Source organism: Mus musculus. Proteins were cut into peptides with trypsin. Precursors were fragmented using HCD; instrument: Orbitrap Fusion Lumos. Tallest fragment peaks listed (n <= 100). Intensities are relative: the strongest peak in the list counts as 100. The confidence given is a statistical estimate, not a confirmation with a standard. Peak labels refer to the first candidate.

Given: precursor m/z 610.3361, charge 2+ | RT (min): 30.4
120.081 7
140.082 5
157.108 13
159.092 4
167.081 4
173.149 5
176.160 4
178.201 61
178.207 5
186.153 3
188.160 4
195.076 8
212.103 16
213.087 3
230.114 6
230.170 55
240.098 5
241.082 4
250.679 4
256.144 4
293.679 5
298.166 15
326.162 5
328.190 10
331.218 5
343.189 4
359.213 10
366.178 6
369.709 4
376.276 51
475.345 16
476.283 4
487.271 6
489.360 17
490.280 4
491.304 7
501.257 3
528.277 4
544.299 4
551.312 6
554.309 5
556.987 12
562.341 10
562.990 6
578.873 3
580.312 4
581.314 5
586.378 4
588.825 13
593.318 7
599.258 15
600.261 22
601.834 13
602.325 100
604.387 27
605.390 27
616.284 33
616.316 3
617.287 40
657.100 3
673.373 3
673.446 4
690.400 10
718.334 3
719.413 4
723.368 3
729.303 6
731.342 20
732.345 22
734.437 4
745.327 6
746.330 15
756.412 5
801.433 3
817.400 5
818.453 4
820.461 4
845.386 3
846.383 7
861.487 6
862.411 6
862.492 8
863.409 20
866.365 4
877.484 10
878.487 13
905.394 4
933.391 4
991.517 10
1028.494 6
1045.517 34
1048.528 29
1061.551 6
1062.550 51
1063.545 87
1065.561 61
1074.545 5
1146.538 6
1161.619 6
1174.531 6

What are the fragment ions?
immonium W (159.09), intact tag (230.17), b2-NH3 (326.16), b2 (343.19), y1 (376.28), y2 (475.35), b4 (501.26), y3-H2O (586.38), b5-NH3 (599.26), y3 (604.39), b5 (616.28), y4 (719.41), b6 (745.33), y5 (820.46), y6 (877.48)

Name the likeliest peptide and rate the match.
RWGTDEVK[TMT6plex]
Est. probability: 0.99

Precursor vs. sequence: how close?
m/z (calc) = 610.3353; error = +1.4 ppm.

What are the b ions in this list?
b2, b4, b5 and b6.

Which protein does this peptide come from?
Annexin A4 (Anxa4, P97429), residues 185 to 192.

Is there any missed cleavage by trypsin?
Count: 1. Location: after R1.